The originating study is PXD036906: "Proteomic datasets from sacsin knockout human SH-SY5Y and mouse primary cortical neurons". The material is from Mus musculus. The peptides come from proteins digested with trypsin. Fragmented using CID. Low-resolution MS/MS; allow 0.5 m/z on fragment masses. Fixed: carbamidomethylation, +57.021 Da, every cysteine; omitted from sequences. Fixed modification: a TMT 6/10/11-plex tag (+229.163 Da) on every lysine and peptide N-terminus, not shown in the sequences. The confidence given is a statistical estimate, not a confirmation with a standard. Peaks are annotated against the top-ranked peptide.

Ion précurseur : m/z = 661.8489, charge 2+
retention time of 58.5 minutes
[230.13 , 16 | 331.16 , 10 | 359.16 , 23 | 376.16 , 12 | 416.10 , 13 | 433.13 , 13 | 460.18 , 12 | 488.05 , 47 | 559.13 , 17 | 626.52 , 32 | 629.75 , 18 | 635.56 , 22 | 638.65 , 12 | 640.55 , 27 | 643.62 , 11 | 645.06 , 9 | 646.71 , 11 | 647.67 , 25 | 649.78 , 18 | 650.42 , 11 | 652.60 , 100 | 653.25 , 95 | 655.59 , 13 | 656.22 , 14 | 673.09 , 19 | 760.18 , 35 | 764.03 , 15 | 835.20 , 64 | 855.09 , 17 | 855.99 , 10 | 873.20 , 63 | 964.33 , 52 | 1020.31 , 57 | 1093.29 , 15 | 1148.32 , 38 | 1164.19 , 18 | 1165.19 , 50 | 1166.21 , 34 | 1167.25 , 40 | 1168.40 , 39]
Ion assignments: a1 331.16, b1 359.16, a2 460.18, b2 488.05, b3 559.13, parent-H2O²⁺ 652.60, b4 673.09, b5 760.18, y7 835.20, b6 873.20, y8 964.33, b7 1020.31, b8 1148.32
Match: EEANSLFQR
Chance of being right: 99%
Modified residues: only the fixed ones
Chemical formula: C54[13C]4H92N15[15N]O19
Share of listed intensity explained: 47%
Backbone bonds with an ion: 8 of 8
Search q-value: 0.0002
Protein match: Ribosomal protein S6 kinase delta-1 (Rps6kc1, Q8BLK9)
Location: 846-854
Species: Mus musculus
Measured neutral mass: 1321.683 Da
Residues the ladder does not order: none